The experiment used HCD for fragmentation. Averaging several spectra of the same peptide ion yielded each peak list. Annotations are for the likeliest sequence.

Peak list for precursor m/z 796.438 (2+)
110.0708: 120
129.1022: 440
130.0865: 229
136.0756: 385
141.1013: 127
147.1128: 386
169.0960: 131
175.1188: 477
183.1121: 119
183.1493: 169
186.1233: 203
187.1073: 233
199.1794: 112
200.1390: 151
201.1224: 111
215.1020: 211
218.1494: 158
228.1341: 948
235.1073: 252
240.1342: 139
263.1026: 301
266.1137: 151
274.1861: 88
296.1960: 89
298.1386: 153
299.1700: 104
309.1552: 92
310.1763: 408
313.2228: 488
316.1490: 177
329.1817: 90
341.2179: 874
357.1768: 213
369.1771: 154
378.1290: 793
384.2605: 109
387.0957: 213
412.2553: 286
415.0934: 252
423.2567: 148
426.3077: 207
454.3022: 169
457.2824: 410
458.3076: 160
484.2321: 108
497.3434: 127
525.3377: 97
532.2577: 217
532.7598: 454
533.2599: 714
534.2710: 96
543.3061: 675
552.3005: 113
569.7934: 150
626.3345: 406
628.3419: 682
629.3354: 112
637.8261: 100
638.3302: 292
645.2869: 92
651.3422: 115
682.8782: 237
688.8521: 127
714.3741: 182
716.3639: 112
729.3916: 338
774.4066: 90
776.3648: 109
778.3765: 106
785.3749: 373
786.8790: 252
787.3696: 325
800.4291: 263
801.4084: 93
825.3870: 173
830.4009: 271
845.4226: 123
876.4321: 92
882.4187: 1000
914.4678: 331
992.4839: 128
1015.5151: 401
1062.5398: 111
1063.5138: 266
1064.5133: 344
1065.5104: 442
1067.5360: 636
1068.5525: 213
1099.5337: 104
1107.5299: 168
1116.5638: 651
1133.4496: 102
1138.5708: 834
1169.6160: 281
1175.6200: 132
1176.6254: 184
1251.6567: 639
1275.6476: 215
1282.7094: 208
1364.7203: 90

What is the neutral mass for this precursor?
1590.861 Da [(m/z − 1.00728) × 2].

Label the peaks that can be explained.
y1-H2O = 129.1022 | y1-NH3 = 130.0865 | imm(Y) = 136.0756 | y1 = 147.1128 | a3 = 200.1390 | b3 = 228.1341 | y2 = 310.1763 | a4 = 313.2228 | b4 = 341.2179 | y3 = 423.2567 | a5 = 426.3077 | b5 = 454.3022 | a6 = 497.3434 | b6 = 525.3377 | y9++ = 534.2710 | y4 = 552.3005 | y10++ = 569.7934 | y11++ = 626.3345 | y12++ = 682.8782 | b14-H2O++ = 714.3741 | y8 = 882.4187 | y9 = 1067.5360 | y9 13C = 1068.5525 | y10 = 1138.5708 | b12 = 1169.6160 | y11 = 1251.6567 | b13 = 1282.7094

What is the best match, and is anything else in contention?
* GGLILAK(+57.02)GGSEELYK (95%)

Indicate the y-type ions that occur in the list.
y1, y2, y3, y4, y8, y9, y10, y11 and y12.

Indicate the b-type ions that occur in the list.
b3, b4, b5, b6, b12 and b13.